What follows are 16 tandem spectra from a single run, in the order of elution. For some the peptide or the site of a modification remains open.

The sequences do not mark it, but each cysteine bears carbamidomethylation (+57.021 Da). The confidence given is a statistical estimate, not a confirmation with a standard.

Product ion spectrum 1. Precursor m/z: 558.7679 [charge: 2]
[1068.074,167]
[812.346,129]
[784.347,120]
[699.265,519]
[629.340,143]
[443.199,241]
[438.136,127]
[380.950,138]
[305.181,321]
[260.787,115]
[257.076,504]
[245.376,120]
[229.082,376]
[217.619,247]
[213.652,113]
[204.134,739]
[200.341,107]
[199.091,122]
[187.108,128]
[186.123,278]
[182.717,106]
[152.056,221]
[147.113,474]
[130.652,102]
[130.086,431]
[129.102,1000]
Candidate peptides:
#1 [Delta:H(2)C(2)]-DDGNRDLTGK (0.90)
Fragment matches: 147.113 y1 | 204.134 y2 | 305.181 y3 | 257.076 b2 | 699.265 b6 | 812.346 b7 | 129.102 y1-H2O | 130.086 y1-NH3 | 186.123 y2-H2O | 187.108 y2-NH3 | 229.082 a2 | 443.199 int. DGNR

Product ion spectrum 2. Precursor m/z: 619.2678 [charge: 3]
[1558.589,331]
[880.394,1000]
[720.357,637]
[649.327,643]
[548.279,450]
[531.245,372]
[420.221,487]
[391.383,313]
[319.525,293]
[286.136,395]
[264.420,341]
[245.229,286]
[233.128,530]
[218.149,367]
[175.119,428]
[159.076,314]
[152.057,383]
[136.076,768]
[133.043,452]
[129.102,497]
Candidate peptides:
#1 ASGSCEVDAVCATQSGTR (0.90)
Fragment matches: 175.119 y1 | 420.221 y4 | 548.279 y5 | 649.327 y6 | 720.357 y7 | 880.394 y8 | 159.076 b2 | 133.043 Imm-C(cam)

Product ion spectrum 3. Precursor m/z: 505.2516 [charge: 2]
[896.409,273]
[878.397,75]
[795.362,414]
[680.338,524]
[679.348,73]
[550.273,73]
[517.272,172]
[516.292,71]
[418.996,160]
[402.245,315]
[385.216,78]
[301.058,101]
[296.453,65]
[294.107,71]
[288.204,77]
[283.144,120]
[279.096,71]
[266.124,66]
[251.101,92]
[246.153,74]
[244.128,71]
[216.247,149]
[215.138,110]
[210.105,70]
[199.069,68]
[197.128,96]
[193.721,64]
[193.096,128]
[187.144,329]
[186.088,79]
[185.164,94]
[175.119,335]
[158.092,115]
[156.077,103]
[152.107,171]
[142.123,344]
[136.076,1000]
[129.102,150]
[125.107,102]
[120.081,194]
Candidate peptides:
#1 LTDYN[Deamidated]NLR (0.98)
Fragment matches: 175.119 y1 | 288.204 y2 | 402.245 y3 | 517.272 y4 | 680.338 y5 | 795.362 y6 | 896.409 y7 | 215.138 b2 | 158.092 y1-NH3 | 385.216 y3-NH3 | 878.397 y7-H2O | 197.128 b2-H2O | 187.144 a2 | 251.101 int. DY-CO | 279.096 int. DY | 136.076 Imm-Y

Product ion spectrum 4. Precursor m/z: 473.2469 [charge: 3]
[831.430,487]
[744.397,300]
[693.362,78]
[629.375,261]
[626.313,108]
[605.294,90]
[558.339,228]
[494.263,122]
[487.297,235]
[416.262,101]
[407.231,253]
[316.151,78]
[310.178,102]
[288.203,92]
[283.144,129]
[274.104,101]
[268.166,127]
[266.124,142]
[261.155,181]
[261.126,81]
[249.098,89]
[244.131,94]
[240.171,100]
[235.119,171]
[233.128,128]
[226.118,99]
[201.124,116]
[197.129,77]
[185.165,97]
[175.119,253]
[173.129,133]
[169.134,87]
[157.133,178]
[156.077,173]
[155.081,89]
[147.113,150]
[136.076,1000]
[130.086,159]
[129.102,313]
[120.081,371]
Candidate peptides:
#1 [Delta:H(2)C(2)]-LQDKDVAQSPYK (0.85)
Fragment matches: 147.113 y1 | 310.178 y2 | 407.231 y3 | 494.263 y4 | 693.362 y6 | 268.166 b2 | 626.313 b5 | 129.102 y1-H2O | 130.086 y1-NH3 | 605.294 y5-NH3 | 240.171 a2 | 136.076 Imm-Y

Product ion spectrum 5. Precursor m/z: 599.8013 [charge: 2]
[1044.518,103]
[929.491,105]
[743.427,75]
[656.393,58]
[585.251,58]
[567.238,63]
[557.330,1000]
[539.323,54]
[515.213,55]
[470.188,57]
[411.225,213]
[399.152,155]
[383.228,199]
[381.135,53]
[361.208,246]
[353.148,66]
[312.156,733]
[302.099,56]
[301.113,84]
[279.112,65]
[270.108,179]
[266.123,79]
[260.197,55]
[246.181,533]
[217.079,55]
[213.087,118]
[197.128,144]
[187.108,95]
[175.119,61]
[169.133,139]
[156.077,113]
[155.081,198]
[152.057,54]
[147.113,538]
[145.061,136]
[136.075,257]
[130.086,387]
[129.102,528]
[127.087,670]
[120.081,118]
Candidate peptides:
#1 GPN[Deamidated]GESVPVDVK (0.99)
Fragment matches: 147.113 y1 | 246.181 y2 | 361.208 y3 | 557.330 y5 | 656.393 y6 | 743.427 y7 | 929.491 y9 | 1044.518 y10 | 155.081 b2 | 270.108 b3 | 129.102 y1-H2O | 130.086 y1-NH3 | 539.323 y5-H2O | 127.087 a2 | 169.133 int. VP-CO | 187.108 int. SV | 197.128 int. VP | 213.087 int. PN[Deamidated] | 302.099 int. N[Deamidated]GE | 312.156 int. PVD | 383.228 int. SVPV | 399.152 int. PN[Deamidated]GE | 411.225 int. VPVD | 585.251 int. PN[Deamidated]GESV

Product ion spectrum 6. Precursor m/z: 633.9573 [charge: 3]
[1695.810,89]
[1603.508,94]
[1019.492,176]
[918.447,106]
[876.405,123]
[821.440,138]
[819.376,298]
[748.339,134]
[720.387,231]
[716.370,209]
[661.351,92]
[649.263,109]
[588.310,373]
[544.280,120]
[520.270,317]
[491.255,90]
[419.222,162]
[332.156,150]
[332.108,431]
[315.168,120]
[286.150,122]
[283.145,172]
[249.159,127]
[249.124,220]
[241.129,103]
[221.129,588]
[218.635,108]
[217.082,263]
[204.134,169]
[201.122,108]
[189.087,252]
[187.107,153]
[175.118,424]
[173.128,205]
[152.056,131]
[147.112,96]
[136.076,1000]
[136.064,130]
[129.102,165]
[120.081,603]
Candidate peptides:
#1 SEDVSNN[Deamidated]GQFTSITSQGK (0.70)
#2 SEDVSN[Deamidated]NGQFTSITSQGK (0.15)
#3 SEDVSNNGQ[Deamidated]FTSITSQGK (0.05)
Fragment matches for the first candidate: 147.112 y1 | 204.134 y2 | 419.222 y4 | 520.270 y5 | 720.387 y7 | 821.440 y8 | 217.082 b2 | 332.108 b3 | 129.102 y1-H2O | 187.107 y2-NH3 | 315.168 y3-NH3 | 189.087 a2 | 120.081 Imm-F

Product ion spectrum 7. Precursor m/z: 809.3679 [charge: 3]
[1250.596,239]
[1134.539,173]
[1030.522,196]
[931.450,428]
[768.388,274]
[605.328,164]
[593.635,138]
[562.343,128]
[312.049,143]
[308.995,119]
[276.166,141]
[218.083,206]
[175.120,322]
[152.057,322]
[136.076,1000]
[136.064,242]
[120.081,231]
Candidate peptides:
#1 EGDKDPTCSSVGYVYYTEVTR (0.90)
Fragment matches: 175.120 y1 | 276.166 y2 | 605.328 y5 | 768.388 y6 | 931.450 y7 | 1030.522 y8 | 1250.596 y10 | 136.076 Imm-Y

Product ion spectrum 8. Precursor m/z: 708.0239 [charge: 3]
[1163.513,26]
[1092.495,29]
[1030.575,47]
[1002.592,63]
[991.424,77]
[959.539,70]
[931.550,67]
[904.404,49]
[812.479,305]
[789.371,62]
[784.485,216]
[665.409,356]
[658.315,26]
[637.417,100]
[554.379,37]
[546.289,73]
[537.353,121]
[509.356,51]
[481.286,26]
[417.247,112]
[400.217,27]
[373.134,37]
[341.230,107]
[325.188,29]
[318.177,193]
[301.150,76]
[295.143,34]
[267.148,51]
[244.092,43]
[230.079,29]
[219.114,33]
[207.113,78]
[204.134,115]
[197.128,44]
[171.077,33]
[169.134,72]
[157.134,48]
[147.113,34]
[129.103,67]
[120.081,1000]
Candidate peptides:
#1 AIRPVQFFATSDNEEVNGK (0.99)
Fragment matches: 147.113 y1 | 204.134 y2 | 318.177 y3 | 417.247 y4 | 546.289 y5 | 789.371 y7 | 904.404 y8 | 991.424 y9 | 1092.495 y10 | 1163.513 y11 | 341.230 b3 | 537.353 b5 | 665.409 b6 | 812.479 b7 | 959.539 b8 | 1030.575 b9 | 129.103 y1-H2O | 301.150 y3-NH3 | 400.217 y4-NH3 | 658.315 y6-NH3 | 157.134 a2 | 509.356 a5 | 637.417 a6 | 784.485 a7 | 931.550 a8 | 1002.592 a9 | 169.134 int. PV-CO | 197.128 int. PV | 219.114 int. FA | 230.079 int. DN | 244.092 int. NE | 267.148 int. FF-CO | 295.143 int. FF | 325.188 int. PVQ | 373.134 int. NEE | 481.286 int. RPVQ | 120.081 Imm-F

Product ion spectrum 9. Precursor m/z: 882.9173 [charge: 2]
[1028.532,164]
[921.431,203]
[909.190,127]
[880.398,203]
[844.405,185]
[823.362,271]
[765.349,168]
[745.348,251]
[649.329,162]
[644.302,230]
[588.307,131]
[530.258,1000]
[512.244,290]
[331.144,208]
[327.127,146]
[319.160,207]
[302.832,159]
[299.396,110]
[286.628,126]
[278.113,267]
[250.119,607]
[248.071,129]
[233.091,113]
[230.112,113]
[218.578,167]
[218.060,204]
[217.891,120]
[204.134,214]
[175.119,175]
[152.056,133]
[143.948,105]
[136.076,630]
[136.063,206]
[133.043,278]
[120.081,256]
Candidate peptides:
#1 NYCGLEAIVTNPNN[Deamidated]GK (0.95)
Fragment matches: 204.134 y2 | 319.160 y3 | 530.258 y5 | 644.302 y6 | 745.348 y7 | 844.405 y8 | 1028.532 y10 | 278.113 b2 | 921.431 b8 | 250.119 a2 | 218.060 int. CG | 327.127 int. PNN[Deamidated] | 331.144 int. CGL | 133.043 Imm-C(cam) | 136.076 Imm-Y

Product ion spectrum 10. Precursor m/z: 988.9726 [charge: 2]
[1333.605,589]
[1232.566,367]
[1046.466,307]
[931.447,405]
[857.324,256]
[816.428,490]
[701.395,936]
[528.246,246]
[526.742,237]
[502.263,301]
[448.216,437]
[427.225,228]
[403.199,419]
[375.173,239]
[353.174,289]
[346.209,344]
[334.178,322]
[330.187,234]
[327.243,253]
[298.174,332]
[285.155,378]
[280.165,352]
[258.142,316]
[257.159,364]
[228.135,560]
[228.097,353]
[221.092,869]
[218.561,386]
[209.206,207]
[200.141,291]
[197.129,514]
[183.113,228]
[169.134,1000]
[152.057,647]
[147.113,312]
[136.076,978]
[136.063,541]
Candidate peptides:
#1 YGLNPVTWDDN[Deamidated]GANLAQK (0.98)
Fragment matches: 147.113 y1 | 346.209 y3 | 701.395 y7 | 816.428 y8 | 931.447 y9 | 1046.466 y10 | 1232.566 y11 | 1333.605 y12 | 221.092 b2 | 334.178 b3 | 448.216 b4 | 258.142 y2-NH3 | 528.246 b5-NH3 | 169.134 int. PV-CO | 197.129 int. PV | 200.141 int. LN-CO | 228.135 int. LN | 280.165 int. PVT-H2O | 285.155 int. GLN | 298.174 int. PVT | 136.076 Imm-Y

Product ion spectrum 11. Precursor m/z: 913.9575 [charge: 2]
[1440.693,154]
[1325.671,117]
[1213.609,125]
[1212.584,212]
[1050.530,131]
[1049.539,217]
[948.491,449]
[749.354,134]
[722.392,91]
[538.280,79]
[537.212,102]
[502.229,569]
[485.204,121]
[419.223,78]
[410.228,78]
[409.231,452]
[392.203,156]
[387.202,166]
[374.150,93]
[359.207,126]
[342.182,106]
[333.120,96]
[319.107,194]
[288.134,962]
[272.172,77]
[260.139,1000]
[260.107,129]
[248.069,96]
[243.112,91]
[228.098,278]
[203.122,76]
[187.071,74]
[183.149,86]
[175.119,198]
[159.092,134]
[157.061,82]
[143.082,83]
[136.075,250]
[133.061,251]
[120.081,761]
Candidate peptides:
#1 [Delta:H(2)C(2)]-NFVDLYTPEALEPHR (0.80)
Fragment matches: 175.119 y1 | 409.231 y3 | 538.280 y4 | 722.392 y6 | 948.491 y8 | 1049.539 y9 | 1212.584 y10 | 1325.671 y11 | 1440.693 y12 | 288.134 b2 | 387.202 b3 | 502.229 b4 | 392.203 y3-NH3 | 485.204 b4-NH3 | 260.139 a2 | 359.207 a3 | 120.081 Imm-F | 136.075 Imm-Y

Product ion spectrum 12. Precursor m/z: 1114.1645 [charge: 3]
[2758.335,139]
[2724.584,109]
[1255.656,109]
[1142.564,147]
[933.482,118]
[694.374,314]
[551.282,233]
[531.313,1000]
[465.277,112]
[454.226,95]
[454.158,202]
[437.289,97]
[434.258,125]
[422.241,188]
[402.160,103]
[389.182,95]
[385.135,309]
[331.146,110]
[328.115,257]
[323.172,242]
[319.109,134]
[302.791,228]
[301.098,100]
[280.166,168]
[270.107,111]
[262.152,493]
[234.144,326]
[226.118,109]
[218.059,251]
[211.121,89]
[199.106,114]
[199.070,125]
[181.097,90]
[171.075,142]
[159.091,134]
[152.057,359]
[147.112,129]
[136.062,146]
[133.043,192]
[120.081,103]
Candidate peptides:
#1 [Delta:H(2)C(2)]-DGEGCADGPPQVEVCGTCGILFDSVYPTVSK (0.40)
Fragment matches: 147.112 y1 | 234.144 y2 | 434.258 y4 | 531.313 y5 | 694.374 y6 | 1142.564 y10 | 1255.656 y11 | 199.070 b2 | 328.115 b3 | 385.135 b4 | 171.075 a2 | 181.097 int. PT-H2O | 199.106 int. PT | 218.059 int. GC | 226.118 int. PQ | 270.107 int. DGP | 301.098 int. CGT-H2O | 319.109 int. CGT | 323.172 int. PPQ | 422.241 int. PPQV | 454.226 int. PQVE | 551.282 int. PPQVE | 120.081 Imm-F | 133.043 Imm-C(cam)

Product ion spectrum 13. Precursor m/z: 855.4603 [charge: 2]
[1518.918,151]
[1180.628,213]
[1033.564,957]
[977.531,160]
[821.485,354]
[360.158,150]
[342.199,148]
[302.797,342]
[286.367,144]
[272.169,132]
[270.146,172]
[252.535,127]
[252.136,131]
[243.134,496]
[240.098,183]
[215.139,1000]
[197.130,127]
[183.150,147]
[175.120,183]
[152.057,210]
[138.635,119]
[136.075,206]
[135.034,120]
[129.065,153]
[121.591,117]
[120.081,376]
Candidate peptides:
#1 EIVSTFPDFVSLVTR (0.90)
Fragment matches: 175.120 y1 | 821.485 y7 | 1033.564 y9 | 1180.628 y10 | 243.134 b2 | 342.199 b3 | 215.139 a2 | 120.081 Imm-F

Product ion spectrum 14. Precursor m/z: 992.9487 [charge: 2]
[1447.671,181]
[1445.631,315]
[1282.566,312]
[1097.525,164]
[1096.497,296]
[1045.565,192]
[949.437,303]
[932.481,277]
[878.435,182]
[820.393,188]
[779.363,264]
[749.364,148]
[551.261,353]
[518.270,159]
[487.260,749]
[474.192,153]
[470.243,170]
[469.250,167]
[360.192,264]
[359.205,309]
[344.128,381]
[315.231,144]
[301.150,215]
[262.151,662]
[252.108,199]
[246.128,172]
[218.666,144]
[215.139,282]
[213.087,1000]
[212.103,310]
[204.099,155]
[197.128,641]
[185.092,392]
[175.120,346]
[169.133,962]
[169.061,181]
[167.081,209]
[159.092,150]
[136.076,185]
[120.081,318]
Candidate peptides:
#1 [Delta:H(2)C(2)]-EGMPVYWFEAFDQPSR (0.90)
Fragment matches: 175.120 y1 | 262.151 y2 | 359.205 y3 | 487.260 y4 | 749.364 y6 | 820.393 y7 | 949.437 y8 | 1096.497 y9 | 1282.566 y10 | 1445.631 y11 | 213.087 b2 | 344.128 b3 | 469.250 y4-H2O | 470.243 y4-NH3 | 185.092 a2 | 169.133 int. PV-CO | 197.128 int. PV | 360.192 int. PVY | 120.081 Imm-F | 136.076 Imm-Y | 159.092 Imm-W

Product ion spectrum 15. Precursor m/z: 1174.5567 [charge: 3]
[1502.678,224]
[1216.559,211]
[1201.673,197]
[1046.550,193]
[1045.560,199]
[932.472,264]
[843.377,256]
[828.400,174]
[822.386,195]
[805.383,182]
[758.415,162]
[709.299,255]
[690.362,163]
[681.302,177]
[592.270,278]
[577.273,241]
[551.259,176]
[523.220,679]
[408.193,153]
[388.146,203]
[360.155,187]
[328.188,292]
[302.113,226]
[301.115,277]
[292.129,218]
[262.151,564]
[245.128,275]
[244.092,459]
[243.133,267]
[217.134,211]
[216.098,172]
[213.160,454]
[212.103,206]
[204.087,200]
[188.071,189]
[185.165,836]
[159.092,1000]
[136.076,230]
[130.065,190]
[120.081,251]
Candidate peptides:
#1 VIDQGSQDPFYDWIIELSQATDTAHVHSVSY (0.60)
Fragment matches: 592.270 y5 | 828.400 y7 | 1216.559 y11 | 1502.678 y14 | 213.160 b2 | 328.188 b3 | 843.377 b8 | 185.165 a2 | 301.115 int. DQG | 360.155 int. DPF | 388.146 int. DQGS | 408.193 int. PFY | 523.220 int. DPFY | 709.299 int. PFYDW | 822.386 int. PFYDWI | 120.081 Imm-F | 136.076 Imm-Y | 159.092 Imm-W

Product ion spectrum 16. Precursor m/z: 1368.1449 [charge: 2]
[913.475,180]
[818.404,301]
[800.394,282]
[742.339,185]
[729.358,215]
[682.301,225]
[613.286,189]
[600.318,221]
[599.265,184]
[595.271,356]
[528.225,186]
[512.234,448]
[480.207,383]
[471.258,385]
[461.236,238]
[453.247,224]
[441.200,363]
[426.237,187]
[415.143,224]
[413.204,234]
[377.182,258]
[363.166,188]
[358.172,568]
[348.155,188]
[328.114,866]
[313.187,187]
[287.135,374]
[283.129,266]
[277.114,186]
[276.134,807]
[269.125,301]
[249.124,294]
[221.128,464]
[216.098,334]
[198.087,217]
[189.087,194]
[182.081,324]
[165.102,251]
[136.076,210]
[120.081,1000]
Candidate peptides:
#1 GTQALFEALGQQFSPDDLATFQSTY (0.90)
Fragment matches: 182.081 y1 | 283.129 y2 | 287.135 b3 | 358.172 b4 | 471.258 b5 | 818.404 b8 | 480.207 y4-H2O | 269.125 b3-H2O | 453.247 b5-H2O | 600.318 b6-H2O | 729.358 b7-H2O | 800.394 b8-H2O | 913.475 b9-H2O | 189.087 int. ST | 198.087 int. QS-H2O | 216.098 int. QS | 221.128 int. TF-CO | 249.124 int. TF | 276.134 int. QF | 313.187 int. QAL | 328.114 int. PDD | 348.155 int. FEA | 363.166 int. QFS | 377.182 int. TFQ | 415.143 int. SPDD | 441.200 int. PDDL | 512.234 int. PDDLA | 613.286 int. PDDLAT | 120.081 Imm-F | 136.076 Imm-Y

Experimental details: Digestion enzyme: trypsin. Measurements were performed with Q Exactive HF as the instrument.